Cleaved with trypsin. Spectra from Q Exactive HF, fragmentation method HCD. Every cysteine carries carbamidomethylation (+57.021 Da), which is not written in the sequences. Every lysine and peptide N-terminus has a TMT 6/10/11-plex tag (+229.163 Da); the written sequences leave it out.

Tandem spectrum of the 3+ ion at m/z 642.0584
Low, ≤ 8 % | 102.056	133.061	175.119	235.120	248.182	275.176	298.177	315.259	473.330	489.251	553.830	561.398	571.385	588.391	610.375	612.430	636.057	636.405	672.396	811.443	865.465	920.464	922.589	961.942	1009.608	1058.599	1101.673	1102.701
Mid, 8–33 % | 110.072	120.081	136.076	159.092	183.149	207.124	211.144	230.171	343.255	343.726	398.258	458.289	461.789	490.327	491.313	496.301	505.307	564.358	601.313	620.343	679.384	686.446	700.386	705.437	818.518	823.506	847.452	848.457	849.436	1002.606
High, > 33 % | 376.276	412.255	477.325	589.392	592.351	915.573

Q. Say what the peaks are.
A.
589.392 → b3
412.255 → b5^2
477.325 → y2
915.573 → y6
592.351 → y3
376.276 → y1
1002.606 → y7
120.081 → imm. F
705.437 → y4
505.307 → b7^2
110.072 → imm. H
230.171 → tag ion
490.327 → b2
183.149 → internal PL-CO
823.506 → b5
211.144 → internal PL
458.289 → y6^2
461.789 → b6^2
496.301 → b7-H2O^2
818.518 → y5
207.124 → internal PH-CO
686.446 → b4
343.255 → b1
235.120 → internal PH
1101.673 → y8
553.830 → b8^2
298.177 → internal SPL
571.385 → b3-H2O
610.375 → b9^2
561.398 → a3
1009.608 → b7
636.057 → p-H2O^3
315.259 → a1

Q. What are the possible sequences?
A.
- IFVPHVSPLLDTK - 0.90

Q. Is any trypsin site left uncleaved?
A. Missed sites: 0.

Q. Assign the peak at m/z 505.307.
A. At m/z 505.307: b7^2, corresponding to the first 7 residues (IFVPHVS), charge 2+.

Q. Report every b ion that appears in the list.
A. b1, b2, b3, b4, b5, b6, b7, b8 and b9.